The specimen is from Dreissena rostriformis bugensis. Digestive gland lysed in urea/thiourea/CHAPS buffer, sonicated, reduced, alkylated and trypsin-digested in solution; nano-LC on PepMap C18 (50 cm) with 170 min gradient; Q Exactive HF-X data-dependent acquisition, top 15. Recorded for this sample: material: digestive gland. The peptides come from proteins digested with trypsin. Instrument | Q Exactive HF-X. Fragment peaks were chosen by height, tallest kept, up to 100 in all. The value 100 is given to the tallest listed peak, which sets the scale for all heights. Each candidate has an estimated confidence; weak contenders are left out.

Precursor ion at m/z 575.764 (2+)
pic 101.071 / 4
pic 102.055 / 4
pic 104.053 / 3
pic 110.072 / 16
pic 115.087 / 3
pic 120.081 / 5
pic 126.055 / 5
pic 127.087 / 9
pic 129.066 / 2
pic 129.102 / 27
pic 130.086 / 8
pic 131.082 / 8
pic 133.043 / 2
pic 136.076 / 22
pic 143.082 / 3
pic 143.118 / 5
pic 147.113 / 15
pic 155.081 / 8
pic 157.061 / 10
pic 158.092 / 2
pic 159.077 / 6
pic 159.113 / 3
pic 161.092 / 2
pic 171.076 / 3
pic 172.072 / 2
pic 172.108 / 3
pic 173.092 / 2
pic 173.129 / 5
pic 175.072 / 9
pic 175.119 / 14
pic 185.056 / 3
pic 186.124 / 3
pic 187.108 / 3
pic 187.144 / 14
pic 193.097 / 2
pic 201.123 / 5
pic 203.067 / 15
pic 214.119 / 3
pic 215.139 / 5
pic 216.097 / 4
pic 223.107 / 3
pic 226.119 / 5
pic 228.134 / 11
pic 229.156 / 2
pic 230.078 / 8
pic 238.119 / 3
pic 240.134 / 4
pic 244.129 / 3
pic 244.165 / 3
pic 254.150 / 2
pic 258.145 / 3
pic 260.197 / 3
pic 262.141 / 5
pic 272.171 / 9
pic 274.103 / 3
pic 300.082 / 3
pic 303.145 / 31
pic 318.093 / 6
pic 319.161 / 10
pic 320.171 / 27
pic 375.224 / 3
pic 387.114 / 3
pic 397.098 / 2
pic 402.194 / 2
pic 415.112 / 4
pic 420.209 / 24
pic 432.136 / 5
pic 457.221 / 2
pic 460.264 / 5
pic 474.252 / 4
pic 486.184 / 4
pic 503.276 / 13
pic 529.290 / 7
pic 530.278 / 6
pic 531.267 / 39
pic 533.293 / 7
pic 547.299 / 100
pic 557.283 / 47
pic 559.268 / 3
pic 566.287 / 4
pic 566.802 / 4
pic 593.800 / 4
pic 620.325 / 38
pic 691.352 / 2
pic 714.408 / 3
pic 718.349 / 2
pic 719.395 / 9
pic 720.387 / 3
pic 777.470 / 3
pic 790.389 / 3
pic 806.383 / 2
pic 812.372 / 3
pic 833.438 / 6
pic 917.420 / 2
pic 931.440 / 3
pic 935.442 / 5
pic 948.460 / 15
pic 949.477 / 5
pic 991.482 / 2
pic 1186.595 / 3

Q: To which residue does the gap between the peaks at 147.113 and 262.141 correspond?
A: Observed difference: 115.028. Matching residue: aspartate (D). Residue mass: 115.027.

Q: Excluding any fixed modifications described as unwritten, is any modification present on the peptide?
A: No modification to report.

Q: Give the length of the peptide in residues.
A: The peptide is 11 residues long.

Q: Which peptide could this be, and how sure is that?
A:
  SDDNVSITGDK	99%

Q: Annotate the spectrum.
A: 620.325 y6+, 129.102 y1-H2O+, 420.209 y4+, 203.067 b2+, 147.113 y1+, 948.460 y9+, 319.161 y3+, 175.072 a2+, 719.395 y7+, 130.086 y1-NH3+, 533.293 y5+, 833.438 y8+, 318.093 b3+, 432.136 b4+, 262.141 y2+, 415.112 b4-NH3+, 931.440 y9-NH3+, 258.145 y5-H2O++, 274.103 int TGD, 300.082 b3-H2O+, 185.056 b2-H2O+, 244.129 y2-H2O+, 402.194 y4-H2O+

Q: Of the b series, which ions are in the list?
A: b2, b3 and b4.

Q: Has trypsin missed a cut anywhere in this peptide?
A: It has none.